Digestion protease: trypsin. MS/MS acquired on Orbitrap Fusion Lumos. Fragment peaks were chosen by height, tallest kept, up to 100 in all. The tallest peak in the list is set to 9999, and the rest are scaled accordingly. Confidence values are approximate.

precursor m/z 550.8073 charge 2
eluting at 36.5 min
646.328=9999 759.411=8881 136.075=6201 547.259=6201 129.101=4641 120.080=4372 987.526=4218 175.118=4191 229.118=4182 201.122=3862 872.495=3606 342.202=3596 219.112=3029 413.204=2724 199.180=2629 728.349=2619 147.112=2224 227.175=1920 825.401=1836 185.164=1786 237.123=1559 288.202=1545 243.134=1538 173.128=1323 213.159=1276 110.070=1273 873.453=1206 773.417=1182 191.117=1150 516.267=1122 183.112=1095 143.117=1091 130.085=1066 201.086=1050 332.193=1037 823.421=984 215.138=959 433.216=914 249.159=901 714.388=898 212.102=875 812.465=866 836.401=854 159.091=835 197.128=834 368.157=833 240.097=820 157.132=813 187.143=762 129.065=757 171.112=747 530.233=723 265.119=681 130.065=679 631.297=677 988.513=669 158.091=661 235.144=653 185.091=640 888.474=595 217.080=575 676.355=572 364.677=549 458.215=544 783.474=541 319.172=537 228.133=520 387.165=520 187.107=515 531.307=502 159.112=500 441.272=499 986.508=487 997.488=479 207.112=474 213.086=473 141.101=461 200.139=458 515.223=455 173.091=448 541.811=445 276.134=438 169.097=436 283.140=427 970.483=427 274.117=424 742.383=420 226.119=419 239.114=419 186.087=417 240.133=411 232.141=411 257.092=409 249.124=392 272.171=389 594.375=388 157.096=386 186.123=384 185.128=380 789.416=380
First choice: IDILVNNSGR, high
Modified residues: none | Theoretical neutral mass: 1099.5986 Da | Error: +1.3 ppm | Backbone bonds with an ion: 9 of 9 | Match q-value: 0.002
Annotated peaks: 158.091 [y1-17], 175.118 [y1], 201.122 [a2], 229.118 [b2], 232.141 [y2], 319.172 [y3], 342.202 [b3], 433.216 [y4], 441.272 [int. DILV], 530.233 [y5-17], 547.259 [y5], 646.328 [y6], 742.383 [y7-17], 759.411 [y7], 872.495 [y8], 987.526 [y9]